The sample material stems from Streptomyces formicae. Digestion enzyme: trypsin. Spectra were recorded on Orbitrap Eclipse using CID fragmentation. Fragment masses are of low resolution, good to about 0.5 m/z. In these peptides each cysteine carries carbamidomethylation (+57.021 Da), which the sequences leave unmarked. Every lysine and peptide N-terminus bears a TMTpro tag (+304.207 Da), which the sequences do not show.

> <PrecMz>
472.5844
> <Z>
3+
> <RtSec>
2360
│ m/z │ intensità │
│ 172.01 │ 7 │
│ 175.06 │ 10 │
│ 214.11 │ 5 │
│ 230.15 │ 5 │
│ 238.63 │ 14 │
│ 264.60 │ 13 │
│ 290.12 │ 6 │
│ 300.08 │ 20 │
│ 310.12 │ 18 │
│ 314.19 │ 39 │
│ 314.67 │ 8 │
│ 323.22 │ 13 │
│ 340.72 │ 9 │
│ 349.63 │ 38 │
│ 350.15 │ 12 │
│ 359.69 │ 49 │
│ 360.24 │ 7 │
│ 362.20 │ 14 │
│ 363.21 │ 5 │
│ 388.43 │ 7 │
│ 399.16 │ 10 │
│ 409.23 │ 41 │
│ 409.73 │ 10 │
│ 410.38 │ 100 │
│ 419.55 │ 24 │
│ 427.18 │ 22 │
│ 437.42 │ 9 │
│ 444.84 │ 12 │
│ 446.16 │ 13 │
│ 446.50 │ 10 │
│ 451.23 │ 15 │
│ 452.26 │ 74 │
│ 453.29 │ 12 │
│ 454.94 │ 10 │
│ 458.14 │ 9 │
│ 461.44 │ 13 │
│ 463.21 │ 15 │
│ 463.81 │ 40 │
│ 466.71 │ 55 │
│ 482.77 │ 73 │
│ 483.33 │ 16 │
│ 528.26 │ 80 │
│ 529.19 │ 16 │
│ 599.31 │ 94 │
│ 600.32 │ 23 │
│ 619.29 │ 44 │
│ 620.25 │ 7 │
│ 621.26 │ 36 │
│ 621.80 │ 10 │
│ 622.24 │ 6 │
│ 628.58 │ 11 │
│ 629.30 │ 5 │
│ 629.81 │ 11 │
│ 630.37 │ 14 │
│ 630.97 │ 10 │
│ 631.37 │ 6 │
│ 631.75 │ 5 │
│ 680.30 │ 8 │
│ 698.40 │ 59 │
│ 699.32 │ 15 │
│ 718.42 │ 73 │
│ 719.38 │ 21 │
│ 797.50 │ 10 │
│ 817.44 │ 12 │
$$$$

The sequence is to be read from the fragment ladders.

Since the precursor at m/z 472.5844 has charge 3+, its neutral mass is 1414.731 Da.

Take water plus a proton (19.018) as the start and read the y series from the C-terminus:
y1 175.06: +156.04 = R
y2 290.12: +115.06 = D
y3 427.18: +137.06 = H
y4 528.26: +101.08 = T
y5 599.31: +71.05 = A
y6 698.40: +99.09 = V
y7 797.50: +99.10 = V
How far from the last y ion to MH+? 618.24 = a gap, perhaps Q + W, after taking off the terminal +304.21

The b series goes from the N-terminus, and its starting value is a proton (1.007):
b1 362.20: +361.19 = G with the terminal +304.21
b3 619.29: +257.09 = a gap, perhaps A + W, or C(+57.02) + P, or E + Q, or R + T
b4 718.42: +99.13 = V
b5 817.44: +99.02 = V

The steps fix G<257.09>VVATHDR, where a mass stands for residues that they leave open.

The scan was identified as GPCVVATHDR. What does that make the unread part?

257.09 = PC[+57.0215] (calculated 257.083)
The peptide's calculated mass is 1414.731 Da.

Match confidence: 99%
Peaks accounted for:
y1	175.06
y2	290.12
y3	427.18
y3(2+)	214.11
y4	528.26
y4(2+)	264.60
y5	599.31
y5(2+)	300.08
y6	698.40
y6(2+)	349.63
y7	797.50
y7(2+)	399.16
b1	362.20
b2(2+)	230.15
b3	619.29
b4	718.42
b5	817.44
b5(2+)	409.23
b6(2+)	444.84
b9(2+)	621.26
y6-H2O	680.30
prec-H2O(3+)	466.71
y4+i	529.19
y5+i	600.32
b3+i	620.25
y6+i	699.32
b4+i	719.38